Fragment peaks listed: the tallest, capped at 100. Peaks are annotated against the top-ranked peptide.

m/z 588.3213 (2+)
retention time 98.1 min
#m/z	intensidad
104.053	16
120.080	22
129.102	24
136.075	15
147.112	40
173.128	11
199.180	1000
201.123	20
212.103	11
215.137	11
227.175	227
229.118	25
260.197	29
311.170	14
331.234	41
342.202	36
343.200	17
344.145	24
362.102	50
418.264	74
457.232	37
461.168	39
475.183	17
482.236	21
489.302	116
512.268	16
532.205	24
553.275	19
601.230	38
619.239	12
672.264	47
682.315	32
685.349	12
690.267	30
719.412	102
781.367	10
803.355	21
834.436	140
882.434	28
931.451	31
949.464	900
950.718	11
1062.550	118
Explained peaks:
y1: 147.11
y2: 260.20
y3: 331.23
y4: 418.26
y5: 489.30
y7: 719.41
y8: 834.44
y9: 949.46
y10: 1062.55
b2: 227.18
b3: 342.20
b4: 457.23
y1-H2O: 129.10
y9-H2O: 931.45
a2: 199.18
ID-CO internal: 201.12
ID internal: 229.12
ASAL internal: 343.20
IDD internal: 344.15
DDM internal: 362.10
DDMV internal: 461.17
IDDM internal: 475.18
immonium M: 104.05
Candidates, best first: {"LIDDMVASALK": "99%"}
Elemental formula: C51H90N12O17S
Matched intensity: 89%
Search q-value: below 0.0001
Precursor neutral mass: 1174.628 Da

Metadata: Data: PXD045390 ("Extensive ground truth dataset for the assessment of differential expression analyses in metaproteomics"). For digestion, trypsin was used. Spectra were recorded on Orbitrap Exploris 480 using HCD fragmentation.